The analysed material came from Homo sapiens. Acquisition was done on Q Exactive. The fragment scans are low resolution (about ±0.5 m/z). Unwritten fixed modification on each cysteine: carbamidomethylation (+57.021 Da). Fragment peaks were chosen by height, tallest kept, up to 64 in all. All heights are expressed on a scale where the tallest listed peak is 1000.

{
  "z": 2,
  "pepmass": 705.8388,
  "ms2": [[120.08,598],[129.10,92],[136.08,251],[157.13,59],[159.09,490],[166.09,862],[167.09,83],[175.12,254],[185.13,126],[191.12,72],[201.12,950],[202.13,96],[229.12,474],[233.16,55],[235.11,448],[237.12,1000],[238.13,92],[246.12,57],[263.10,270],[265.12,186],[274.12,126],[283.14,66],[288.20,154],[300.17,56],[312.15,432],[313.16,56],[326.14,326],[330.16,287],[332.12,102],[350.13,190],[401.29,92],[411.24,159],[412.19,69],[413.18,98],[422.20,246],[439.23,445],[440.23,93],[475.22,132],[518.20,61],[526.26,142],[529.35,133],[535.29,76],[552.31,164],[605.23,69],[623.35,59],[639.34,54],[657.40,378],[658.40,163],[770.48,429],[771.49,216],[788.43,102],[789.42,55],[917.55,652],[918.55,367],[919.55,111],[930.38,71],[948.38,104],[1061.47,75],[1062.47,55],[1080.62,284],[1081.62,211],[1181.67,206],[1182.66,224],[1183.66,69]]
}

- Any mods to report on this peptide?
  Yes, list oxidation on M7 and phosphorylation on S11.

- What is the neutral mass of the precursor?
  Taking the proton mass 1.00728 off the m/z and then multiplying by 2 gives 1409.663 Da.

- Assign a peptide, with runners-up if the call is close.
  VELPLAM(+15.99)GELS(+79.97)R (0.98)

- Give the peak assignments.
  175.12: y1
788.43: y6
1182.66: y10
229.12: b2
439.23: b4
552.31: b5
623.35: b6
770.48: b7
157.13: y1-H2O
526.26: y9-H2O²⁺
605.23: b6-H2O
201.12: a2
411.24: a4
440.23: b4 iso1
771.49: b7 iso1
789.42: y6 iso1
1183.66: y10 iso1